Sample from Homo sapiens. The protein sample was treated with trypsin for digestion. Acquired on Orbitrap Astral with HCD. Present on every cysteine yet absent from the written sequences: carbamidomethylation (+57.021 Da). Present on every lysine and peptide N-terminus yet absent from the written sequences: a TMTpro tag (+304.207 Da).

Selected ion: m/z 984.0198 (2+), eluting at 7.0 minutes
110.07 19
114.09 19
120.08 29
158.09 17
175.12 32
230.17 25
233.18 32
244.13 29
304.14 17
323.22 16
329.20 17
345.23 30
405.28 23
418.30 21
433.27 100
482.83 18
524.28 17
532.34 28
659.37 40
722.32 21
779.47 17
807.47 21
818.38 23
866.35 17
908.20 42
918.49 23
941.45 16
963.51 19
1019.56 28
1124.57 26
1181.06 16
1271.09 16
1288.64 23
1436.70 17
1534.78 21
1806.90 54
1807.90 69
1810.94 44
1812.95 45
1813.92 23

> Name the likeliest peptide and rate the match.
QVFQQTISCPEGLR
Probability: 0.99

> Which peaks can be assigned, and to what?
y1 +R at 175.12; y3 +GL at 345.23; y7 at 818.38; y11 at 1288.64; y13 +VF at 1534.78; b1 +Q at 433.27; b2 +V at 532.34; b4 +FQ at 807.47; y1-NH3 at 158.09; b5-NH3 at 918.49; b6-NH3 at 1019.56; a1 at 405.28; a4 at 779.47; immonium F at 120.08